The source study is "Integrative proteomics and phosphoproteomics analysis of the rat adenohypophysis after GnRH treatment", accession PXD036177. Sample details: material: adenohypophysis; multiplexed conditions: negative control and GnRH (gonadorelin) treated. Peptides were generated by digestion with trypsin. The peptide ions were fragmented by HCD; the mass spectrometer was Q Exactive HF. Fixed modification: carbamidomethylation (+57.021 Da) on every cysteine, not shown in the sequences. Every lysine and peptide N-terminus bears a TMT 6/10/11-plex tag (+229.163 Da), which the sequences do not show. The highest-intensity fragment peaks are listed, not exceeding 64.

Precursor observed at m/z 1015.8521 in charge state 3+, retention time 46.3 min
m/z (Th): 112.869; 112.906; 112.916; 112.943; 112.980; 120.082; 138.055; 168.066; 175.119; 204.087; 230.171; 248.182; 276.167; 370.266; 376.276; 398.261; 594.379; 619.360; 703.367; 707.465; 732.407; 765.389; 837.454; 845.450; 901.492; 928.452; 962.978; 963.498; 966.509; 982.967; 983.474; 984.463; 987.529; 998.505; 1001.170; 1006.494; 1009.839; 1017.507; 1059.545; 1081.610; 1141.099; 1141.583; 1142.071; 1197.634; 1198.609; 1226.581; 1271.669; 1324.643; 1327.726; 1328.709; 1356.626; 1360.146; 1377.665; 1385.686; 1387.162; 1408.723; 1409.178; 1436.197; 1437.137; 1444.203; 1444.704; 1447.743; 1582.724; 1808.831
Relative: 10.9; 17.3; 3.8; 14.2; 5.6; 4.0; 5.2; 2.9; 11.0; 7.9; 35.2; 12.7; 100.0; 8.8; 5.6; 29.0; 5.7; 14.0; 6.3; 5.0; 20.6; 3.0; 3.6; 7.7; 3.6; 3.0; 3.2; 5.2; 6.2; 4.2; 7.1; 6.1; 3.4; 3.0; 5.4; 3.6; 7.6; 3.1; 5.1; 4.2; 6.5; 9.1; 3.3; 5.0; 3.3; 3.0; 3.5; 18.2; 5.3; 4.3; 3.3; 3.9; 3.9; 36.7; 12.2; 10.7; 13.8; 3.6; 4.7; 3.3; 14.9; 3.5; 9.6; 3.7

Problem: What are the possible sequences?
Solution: PAPVLGSTERPEPENQWYLFNDTR
How sure: very strong
Close rivals: none found

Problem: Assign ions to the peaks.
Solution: 276.167 (y2), 1385.686 (b22++), 230.171 (whole tag), 398.261 (b2), 732.407 (b12++), 1324.643 (y22++), 619.360 (b10++), 175.119 (y1), 1582.724 (y12), 370.266 (a2), 845.450 (b14++), 1009.839 (prec-H2O+++), 983.474 (y15++ isotope), 966.509 (b16++), 594.379 (b4), 1059.545 (b17++), 707.465 (b5), 1081.610 (b9), 982.967 (y15++), 120.082 (Imm-F), 1808.831 (y14), 1356.626 (y10), 928.452 (y7), 765.389 (y6), 1226.581 (y20++)

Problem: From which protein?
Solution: ubiquitinyl hydrolase 1 (Usp35, F1M8S4), residues 864 to 887.

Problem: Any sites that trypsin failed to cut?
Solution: Missed sites: 0.

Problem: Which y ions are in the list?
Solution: y1, y2, y6, y7, y10, y12, y14, y15, y20 and y22.